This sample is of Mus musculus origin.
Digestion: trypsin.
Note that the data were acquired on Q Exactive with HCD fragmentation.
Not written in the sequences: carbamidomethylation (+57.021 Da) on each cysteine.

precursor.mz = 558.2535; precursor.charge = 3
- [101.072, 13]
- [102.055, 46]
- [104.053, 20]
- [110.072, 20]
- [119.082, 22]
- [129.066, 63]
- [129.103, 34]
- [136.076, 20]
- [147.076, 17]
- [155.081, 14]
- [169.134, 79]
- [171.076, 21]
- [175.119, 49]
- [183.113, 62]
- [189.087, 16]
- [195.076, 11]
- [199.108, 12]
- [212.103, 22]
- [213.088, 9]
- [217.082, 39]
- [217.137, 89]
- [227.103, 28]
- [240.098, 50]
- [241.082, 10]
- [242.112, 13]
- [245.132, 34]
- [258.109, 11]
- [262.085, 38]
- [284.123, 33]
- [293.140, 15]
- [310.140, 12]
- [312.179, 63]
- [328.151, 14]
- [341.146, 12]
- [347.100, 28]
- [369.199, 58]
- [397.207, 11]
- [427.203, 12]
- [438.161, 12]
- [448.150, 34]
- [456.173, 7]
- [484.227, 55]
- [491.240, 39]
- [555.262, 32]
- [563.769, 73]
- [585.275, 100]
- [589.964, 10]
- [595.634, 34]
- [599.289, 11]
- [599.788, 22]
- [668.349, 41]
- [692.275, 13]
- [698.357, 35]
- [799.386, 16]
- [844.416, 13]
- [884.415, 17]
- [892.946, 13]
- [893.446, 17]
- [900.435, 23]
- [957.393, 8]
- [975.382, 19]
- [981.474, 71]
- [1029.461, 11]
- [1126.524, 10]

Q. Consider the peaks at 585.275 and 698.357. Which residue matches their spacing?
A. The spacing of 113.082 matches leucine or isoleucine (L/I), whose residue mass is 113.084.

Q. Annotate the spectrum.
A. 175.119 y1 | 312.179 y2 | 369.199 y3 | 484.227 y4 | 585.275 y5 | 293.140 y5²⁺ | 698.357 y6 | 884.415 y8 | 981.474 y9 | 491.240 y9²⁺ | 245.132 b2 | 692.275 b6 | 975.382 b9 | 217.137 a2 | 284.123 internal-ADP | 341.146 internal-ADPG | 347.100 internal-CAD | 397.207 internal-PGEI | 448.150 internal-TCAD | 102.055 imm E | 104.053 imm M | 110.072 imm H

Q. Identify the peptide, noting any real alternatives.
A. IMTCADPGEITN(+0.98)GHR (firm)

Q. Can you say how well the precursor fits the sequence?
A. The mass error is +2.5 ppm, as the calculated m/z is 558.2521.

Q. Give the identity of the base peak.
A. The signal at m/z 585.275 corresponds to y5, namely the last 5 residues (TNGHR), charge 1+.

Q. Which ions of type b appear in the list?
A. b2, b6 and b9.

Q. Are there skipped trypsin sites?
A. No.